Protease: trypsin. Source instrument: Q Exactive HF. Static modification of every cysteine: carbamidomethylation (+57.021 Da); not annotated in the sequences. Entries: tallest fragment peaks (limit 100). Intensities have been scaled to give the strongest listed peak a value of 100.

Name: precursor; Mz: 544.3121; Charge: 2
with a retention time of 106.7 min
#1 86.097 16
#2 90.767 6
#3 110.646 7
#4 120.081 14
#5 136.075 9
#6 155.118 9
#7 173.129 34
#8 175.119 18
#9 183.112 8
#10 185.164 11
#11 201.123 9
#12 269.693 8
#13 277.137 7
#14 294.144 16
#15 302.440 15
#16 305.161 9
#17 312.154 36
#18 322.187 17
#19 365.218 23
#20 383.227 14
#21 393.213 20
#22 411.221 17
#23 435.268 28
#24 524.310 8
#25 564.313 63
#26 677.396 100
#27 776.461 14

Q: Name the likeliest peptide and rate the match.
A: [-17.0265]-QVTVLELFR
Estimated confidence: 99%

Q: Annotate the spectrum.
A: 175.119 -> y1 +R | 322.187 -> y2 +F | 435.268 -> y3 +L | 564.313 -> y4 +E | 677.396 -> y5 +L | 776.461 -> y6 +V | 312.154 -> b3 +[-17.0265]-QVT | 411.221 -> b4 +V | 524.310 -> b5 +L | 305.161 -> y2-NH3 | 294.144 -> b3-H2O | 393.213 -> b4-H2O | 183.112 -> a2 | 383.227 -> a4 | 173.129 -> int(VT-CO) | 201.123 -> int(VT) | 86.097 -> immonium L/I | 120.081 -> immonium F

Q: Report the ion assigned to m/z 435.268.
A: The ion y3 gives the peak at m/z 435.268; it corresponds to the last 3 residues (LFR), charge 1+.

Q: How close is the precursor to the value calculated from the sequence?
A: The error is +2.1 ppm, given a calculated m/z of 544.3109.

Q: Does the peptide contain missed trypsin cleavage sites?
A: None present.